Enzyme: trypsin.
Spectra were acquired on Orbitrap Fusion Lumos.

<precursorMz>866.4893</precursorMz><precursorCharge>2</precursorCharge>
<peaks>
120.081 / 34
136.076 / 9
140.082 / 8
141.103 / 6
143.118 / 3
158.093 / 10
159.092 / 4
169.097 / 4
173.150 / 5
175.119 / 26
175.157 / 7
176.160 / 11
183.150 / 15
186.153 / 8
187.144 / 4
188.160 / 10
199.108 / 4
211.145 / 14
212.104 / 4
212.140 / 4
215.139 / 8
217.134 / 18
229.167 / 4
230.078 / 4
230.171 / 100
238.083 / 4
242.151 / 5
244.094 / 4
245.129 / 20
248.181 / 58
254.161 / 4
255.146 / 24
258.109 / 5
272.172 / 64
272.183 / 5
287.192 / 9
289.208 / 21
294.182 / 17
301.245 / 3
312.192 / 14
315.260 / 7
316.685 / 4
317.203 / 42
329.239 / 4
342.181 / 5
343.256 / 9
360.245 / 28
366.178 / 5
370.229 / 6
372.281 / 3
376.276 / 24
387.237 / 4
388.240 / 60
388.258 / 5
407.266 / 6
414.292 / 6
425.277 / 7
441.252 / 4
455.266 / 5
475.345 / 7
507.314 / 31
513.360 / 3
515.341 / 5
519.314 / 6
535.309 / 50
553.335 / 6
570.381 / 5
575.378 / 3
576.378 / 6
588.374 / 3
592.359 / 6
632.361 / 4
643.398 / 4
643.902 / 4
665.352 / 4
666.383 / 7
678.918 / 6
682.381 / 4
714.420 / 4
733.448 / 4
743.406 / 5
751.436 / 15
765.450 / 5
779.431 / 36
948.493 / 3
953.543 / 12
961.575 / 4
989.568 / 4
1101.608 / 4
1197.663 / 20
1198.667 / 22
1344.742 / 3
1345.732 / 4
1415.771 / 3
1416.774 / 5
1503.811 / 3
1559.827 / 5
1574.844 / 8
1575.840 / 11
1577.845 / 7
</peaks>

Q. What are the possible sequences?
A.
#1 [TMT6plex]-SAFPFPITLQEPR: high

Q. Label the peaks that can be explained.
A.
175.119	y1
272.172	y2
743.406	y6
953.543	y8
1197.663	y10
1344.742	y11
1415.771	y12
317.203	b1
388.240	b2
535.309	b3
632.361	b4
779.431	b5
989.568	b7
158.093	y1-NH3
254.161	y2-H2O
255.146	y2-NH3
370.229	b2-H2O
289.208	a1
360.245	a2
507.314	a3
751.436	a5
961.575	a7
183.150	int PI-CO
187.144	int IT-CO
211.145	int PI
215.139	int IT
217.134	int FP-CO
242.151	int LQ
245.129	int FP
258.109	int QE
294.182	int PIT-H2O
312.192	int PIT
342.181	int PFP
425.277	int PITL
455.266	int PFPI
553.335	int PITLQ
682.381	int PITLQE
120.081	Imm-F
230.171	whole tag
1198.667	y10 M+1
1416.774	y12 M+1